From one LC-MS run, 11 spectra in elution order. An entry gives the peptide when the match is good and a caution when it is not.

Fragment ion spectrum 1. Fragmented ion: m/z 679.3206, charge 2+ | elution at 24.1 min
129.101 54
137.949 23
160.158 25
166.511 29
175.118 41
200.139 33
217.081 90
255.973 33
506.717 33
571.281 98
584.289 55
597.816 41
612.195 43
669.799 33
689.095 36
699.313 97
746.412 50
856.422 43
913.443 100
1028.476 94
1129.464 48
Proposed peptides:
1. SELDTIDSQH[Carbamidomethyl]R | 70%
2. none of these | 30%
Observed mass: 1356.627 Da
Assignments: 175.118 [y1] | 217.081 [b2] | 571.281 [y9++] | 584.289 [y4] | 699.313 [y5] | 913.443 [y7] | 1028.476 [y8]

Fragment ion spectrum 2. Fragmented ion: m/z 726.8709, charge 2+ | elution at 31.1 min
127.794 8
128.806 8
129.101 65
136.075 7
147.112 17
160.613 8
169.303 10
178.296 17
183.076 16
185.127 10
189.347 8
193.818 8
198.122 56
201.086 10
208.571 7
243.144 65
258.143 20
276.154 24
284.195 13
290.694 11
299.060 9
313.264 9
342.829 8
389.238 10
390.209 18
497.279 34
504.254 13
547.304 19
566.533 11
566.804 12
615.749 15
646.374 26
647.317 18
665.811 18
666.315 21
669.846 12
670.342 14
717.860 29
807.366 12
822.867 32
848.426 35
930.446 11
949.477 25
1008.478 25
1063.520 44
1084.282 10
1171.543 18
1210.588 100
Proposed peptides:
1. [Carbamidomethyl]-GKFNTSDVSAIEK | 90%
Precursor error: +1.1 ppm
Protein: Hexokinase-1 (HK1, P19367)
Location: 332-344
Observed mass: 1451.727 Da
Assignments: 129.101 [y1-H2O] | 147.112 [y1] | 185.127 [int AI] | 243.144 [b2] | 258.143 [y2-H2O] | 276.154 [y2] | 389.238 [y3] | 390.209 [b3] | 504.254 [b4] | 547.304 [y5] | 646.374 [y6] | 669.846 [y12++] | 670.342 [y12++ M+1] | 717.860 [p-H2O++] | 807.366 [b7] | 848.426 [y8] | 949.477 [y9] | 1063.520 [y10] | 1210.588 [y11]

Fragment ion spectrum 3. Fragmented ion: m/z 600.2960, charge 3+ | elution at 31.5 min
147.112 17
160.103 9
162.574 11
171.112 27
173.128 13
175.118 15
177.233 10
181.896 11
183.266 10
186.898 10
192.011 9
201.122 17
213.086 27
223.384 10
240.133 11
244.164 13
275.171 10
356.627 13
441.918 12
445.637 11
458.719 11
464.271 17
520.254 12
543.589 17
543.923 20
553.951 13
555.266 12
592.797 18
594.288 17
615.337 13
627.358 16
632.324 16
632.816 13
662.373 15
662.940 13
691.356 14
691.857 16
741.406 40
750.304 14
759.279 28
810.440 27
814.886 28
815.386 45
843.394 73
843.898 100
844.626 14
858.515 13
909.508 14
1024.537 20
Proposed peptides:
1. IGSC[Carbamidomethyl]TQQDVELH[Carbamidomethyl]VQK | 60%
2. IGSC[Carbamidomethyl]TQQDVE[Carbamidomethyl]LHVQK | 15%
3. none of these | 25%
The doubt is over which residue is modified.
Observed mass: 1797.866 Da
Assignments (top candidate): 147.112 [y1] | 171.112 [b2] | 240.133 [b3-H2O] | 275.171 [y2] | 543.589 [y13+++] | 543.923 [y13+++ M+1] | 594.288 [p-H2O+++] | 632.324 [y10-NH3++] | 691.356 [y11++] | 691.857 [y11++ M+1] | 810.440 [y6] | 814.886 [y13++] | 815.386 [y13++ M+1] | 843.394 [y14++] | 843.898 [y14++ M+1] | 909.508 [y7] | 1024.537 [y8]

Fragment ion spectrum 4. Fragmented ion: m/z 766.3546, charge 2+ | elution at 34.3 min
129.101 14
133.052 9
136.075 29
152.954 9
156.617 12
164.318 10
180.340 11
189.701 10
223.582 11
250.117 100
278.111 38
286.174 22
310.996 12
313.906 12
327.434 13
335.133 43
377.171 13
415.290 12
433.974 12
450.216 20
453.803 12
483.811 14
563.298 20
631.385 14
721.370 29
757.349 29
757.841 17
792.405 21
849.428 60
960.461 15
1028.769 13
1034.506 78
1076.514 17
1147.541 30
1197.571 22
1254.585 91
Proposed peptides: unidentified
Observed mass: 1530.695 Da

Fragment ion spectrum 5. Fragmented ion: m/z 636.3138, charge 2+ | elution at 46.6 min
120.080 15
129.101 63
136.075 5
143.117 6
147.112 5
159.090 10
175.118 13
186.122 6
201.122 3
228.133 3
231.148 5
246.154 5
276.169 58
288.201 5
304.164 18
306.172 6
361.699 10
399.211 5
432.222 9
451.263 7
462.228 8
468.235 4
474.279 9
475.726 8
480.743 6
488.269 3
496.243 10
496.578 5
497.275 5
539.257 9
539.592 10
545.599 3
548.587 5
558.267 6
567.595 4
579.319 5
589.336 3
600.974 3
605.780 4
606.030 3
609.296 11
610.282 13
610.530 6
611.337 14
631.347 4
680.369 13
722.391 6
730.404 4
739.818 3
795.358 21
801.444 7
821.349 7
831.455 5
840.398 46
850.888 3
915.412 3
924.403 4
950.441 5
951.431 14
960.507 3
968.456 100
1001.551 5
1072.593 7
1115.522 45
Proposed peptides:
1. [Carbamidomethyl]-VFQC[Carbamidomethyl]TQYIR | 75%
2. none of these | 25%
Observed mass: 1270.613 Da
Assignments: 120.080 [imm(F)] | 129.101 [a1] | 136.075 [imm(Y)] | 175.118 [y1] | 276.169 [a2] | 288.201 [y2] | 304.164 [b2] | 432.222 [b3] | 451.263 [y3] | 475.726 [y7-H2O++] | 558.267 [y8++] | 579.319 [y4] | 680.369 [y5] | 821.349 [b6] | 840.398 [y6] | 950.441 [y7-H2O] | 951.431 [y7-NH3] | 968.456 [y7] | 1115.522 [y8]

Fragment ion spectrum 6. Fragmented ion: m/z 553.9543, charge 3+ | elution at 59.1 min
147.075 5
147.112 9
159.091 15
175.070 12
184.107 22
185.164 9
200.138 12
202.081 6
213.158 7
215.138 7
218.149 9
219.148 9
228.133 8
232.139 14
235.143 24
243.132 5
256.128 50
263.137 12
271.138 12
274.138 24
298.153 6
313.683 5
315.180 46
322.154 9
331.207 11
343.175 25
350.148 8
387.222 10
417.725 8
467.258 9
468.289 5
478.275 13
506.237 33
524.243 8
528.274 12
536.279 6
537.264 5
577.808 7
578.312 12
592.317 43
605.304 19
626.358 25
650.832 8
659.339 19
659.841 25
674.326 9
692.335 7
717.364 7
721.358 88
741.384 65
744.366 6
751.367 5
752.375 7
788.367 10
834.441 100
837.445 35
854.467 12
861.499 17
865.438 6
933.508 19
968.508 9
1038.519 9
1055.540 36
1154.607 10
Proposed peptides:
1. [Carbamidomethyl]-VWYVSNIDGTHIAK | 85%
2. none of these | 15%
Precursor error: -0.4 ppm
Protein: Glucose-6-phosphate isomerase (GPI, P06744)
Location: 181-194
Observed mass: 1658.841 Da
Assignments: 147.112 [y1] | 159.091 [imm(W)] | 200.138 [y2-H2O] | 202.081 [int SN] | 218.149 [y2] | 228.133 [int NI] | 235.143 [int YV-CO] | 263.137 [int YV] | 313.683 [y6++] | 315.180 [a2] | 322.154 [int WY-CO] | 343.175 [b2] | 350.148 [int WY] | 468.289 [y4] | 506.237 [b3] | 528.274 [y10++] | 577.808 [y11++] | 605.304 [b4] | 626.358 [y6] | 650.832 [y12-NH3++] | 659.339 [y12++] | 659.841 [y12++ M+1] | 674.326 [b5-H2O] | 692.335 [b5] | 741.384 [y7] | 752.375 [y13++] | 788.367 [b6-H2O] | 837.445 [y8-NH3] | 854.467 [y8] | 968.508 [y9] | 1038.519 [y10-NH3] | 1055.540 [y10] | 1154.607 [y11]

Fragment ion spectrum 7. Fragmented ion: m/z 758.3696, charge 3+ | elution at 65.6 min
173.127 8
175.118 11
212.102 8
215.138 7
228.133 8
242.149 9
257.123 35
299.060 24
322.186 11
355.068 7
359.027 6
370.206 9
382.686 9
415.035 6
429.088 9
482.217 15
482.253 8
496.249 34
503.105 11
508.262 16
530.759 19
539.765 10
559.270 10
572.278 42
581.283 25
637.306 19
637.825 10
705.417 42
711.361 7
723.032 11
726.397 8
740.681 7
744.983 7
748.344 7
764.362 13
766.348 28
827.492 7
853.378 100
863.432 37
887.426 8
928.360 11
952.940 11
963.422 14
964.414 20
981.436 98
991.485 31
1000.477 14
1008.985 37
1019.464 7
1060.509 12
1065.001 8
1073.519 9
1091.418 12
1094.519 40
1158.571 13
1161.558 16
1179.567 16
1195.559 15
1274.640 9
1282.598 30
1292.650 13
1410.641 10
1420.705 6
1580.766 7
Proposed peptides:
1. [Carbamidomethyl]-AQLEGHAVQSTLQSEEWFR | 30%
2. none of these | 70%
Observed mass: 2272.087 Da
Assignments: 175.118 [y1] | 215.138 [int TL] | 228.133 [int VQ] | 242.149 [int QL] | 257.123 [b2] | 322.186 [y2] | 370.206 [b3] | 382.686 [b7++] | 482.217 [b4-NH3] | 496.249 [b9++] | 508.262 [y3] | 530.759 [b10-H2O++] | 539.765 [b10++] | 581.283 [b11-H2O++] | 637.306 [y4] | 637.825 [b12-H2O++] | 748.344 [y5-H2O] | 764.362 [b7] | 766.348 [y5] | 853.378 [y6] | 863.432 [b8] | 963.422 [y7-H2O] | 964.414 [y7-NH3] | 981.436 [y7] | 991.485 [b9] | 1000.477 [y17-NH3++] | 1008.985 [y17++] | 1060.509 [b10-H2O] | 1094.519 [y8] | 1161.558 [b11-H2O] | 1179.567 [b11] | 1195.559 [y9] | 1274.640 [b12-H2O] | 1282.598 [y10] | 1292.650 [b12] | 1420.705 [b13] | 1580.766 [y13]

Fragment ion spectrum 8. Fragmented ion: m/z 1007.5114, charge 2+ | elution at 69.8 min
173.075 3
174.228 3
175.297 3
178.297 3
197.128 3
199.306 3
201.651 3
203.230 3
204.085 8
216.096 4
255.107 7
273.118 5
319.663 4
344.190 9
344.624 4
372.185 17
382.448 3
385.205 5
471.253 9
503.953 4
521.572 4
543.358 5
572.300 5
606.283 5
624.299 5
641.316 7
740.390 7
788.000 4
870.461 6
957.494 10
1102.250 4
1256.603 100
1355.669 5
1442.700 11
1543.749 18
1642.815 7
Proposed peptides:
1. [Carbamidomethyl]-GTGVVTSVPSDSPDDIAALR | 70%
2. none of these | 30%
Observed mass: 2013.008 Da
Assignments: 197.128 [int VP] | 216.096 [b2] | 255.107 [b3-H2O] | 273.118 [b3] | 344.190 [a4] | 372.185 [b4] | 385.205 [int TSVP] | 471.253 [b5] | 543.358 [y5] | 572.300 [b6] | 641.316 [b7-H2O] | 740.390 [b8-H2O] | 870.461 [y8] | 957.494 [y9] | 1256.603 [y12] | 1355.669 [y13] | 1442.700 [y14] | 1543.749 [y15] | 1642.815 [y16]

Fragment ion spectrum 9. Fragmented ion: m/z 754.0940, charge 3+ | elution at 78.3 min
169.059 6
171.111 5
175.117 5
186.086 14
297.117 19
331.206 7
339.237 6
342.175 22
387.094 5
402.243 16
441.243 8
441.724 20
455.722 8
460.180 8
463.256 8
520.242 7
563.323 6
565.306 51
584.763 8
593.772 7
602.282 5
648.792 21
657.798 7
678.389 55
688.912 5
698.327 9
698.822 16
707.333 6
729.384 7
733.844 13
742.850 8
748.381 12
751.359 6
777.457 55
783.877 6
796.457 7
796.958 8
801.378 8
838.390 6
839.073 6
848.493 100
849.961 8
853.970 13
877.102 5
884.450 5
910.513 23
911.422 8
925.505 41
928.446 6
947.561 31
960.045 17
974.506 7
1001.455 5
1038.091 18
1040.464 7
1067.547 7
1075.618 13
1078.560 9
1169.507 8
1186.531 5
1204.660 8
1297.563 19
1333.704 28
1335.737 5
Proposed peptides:
1. GQK[Formyl]VLDSGAPIKIPVGPETLGR | 40%
2. none of these | 60%
Observed mass: 2259.260 Da
Assignments: 169.059 [b2-NH3] | 175.117 [y1] | 186.086 [b2] | 339.237 [int PIK] | 342.175 [b3] | 441.243 [b4] | 463.256 [y9++] | 688.912 [y13++] | 729.384 [y7] | 796.457 [y16++] | 796.958 [y16++ M+1] | 853.970 [y17++] | 884.450 [b9] | 910.513 [y18++] | 925.505 [y9] | 960.045 [y19++] | 1038.091 [y20++] | 1204.660 [b12-H2O]

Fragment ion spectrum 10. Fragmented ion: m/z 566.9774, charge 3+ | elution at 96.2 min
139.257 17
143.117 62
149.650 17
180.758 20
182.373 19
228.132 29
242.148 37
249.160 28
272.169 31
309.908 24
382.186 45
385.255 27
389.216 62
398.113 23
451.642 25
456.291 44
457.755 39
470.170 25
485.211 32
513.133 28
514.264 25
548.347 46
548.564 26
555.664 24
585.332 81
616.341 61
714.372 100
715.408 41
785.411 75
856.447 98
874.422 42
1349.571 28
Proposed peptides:
1. [Carbamidomethyl]-LAFLNVQAAEEALPR | 70%
2. none of these | 30%
Observed mass: 1697.910 Da
Assignments: 143.117 [a1] | 228.132 [int LN] | 242.148 [b2] | 272.169 [y2] | 385.255 [y3] | 389.216 [b3] | 456.291 [y4] | 585.332 [y5] | 616.341 [b5] | 714.372 [y6] | 715.408 [b6] | 785.411 [y7] | 856.447 [y8]

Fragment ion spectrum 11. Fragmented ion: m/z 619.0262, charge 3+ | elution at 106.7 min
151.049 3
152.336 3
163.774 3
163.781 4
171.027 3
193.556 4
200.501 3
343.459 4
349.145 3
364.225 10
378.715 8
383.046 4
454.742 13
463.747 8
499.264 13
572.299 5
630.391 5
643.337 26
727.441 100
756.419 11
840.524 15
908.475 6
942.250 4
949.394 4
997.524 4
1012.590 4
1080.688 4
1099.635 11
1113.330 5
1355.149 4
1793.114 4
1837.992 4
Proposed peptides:
1. [Carbamidomethyl]-LSLSNAISTALPLTQLR | 35%
2. none of these | 65%
Observed mass: 1854.057 Da
Assignments: 364.225 [y6++] | 572.299 [b5] | 630.391 [y5] | 643.337 [b6] | 727.441 [y6] | 756.419 [b7] | 840.524 [y7] | 997.524 [b10-H2O] | 1099.635 [y10]

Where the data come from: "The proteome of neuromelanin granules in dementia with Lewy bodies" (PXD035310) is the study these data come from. Species of origin: Homo sapiens. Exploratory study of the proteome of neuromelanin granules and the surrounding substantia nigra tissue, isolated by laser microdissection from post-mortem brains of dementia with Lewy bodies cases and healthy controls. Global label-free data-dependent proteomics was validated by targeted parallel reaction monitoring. Digest: trypsin. The spectra come from Orbitrap Fusion Lumos, and fragmentation was by HCD.